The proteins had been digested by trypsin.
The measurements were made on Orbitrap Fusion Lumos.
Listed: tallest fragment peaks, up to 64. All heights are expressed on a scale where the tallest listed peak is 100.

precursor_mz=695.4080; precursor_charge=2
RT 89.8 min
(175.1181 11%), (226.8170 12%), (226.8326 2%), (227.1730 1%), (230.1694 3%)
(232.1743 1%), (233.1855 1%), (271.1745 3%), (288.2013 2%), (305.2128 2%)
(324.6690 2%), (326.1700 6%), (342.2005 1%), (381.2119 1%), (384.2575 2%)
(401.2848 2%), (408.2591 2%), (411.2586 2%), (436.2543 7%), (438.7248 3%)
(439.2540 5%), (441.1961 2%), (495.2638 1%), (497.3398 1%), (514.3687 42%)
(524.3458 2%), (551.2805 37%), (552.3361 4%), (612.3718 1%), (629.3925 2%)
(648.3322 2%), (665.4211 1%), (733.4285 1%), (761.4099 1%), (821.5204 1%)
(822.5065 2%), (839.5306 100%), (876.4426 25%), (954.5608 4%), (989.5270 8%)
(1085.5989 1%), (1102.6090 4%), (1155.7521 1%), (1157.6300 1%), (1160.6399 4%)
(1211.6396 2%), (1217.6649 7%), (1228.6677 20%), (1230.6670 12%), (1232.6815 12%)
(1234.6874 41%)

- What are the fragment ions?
  y1 (175.12), IL internal (227.17), y2-NH3 (271.17), y2 (288.20), tag ion (305.21), DPL internal (326.17), LDI internal (342.20), y3-NH3 (384.26), y3 (401.28), a1 (408.26), b1 (436.25), PLDI internal (439.25), DPLD internal (441.20), y4-NH3 (497.34), y4 (514.37), b2 (551.28), PLDIL internal (552.34), y5-NH3 (612.37), y5 (629.39), b3 (648.33), PLDILI internal (665.42), b4 (761.41), y7-H2O (821.52), y7-NH3 (822.51), y7 (839.53), b5 (876.44), y8 (954.56), b6 (989.53), b7 (1102.61)

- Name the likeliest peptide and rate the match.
  (+304.21)-MDPLDILIR
Certainty: 99%

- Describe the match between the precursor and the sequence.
  Referenced to the computed m/z of 695.4084, the error is -0.6 ppm.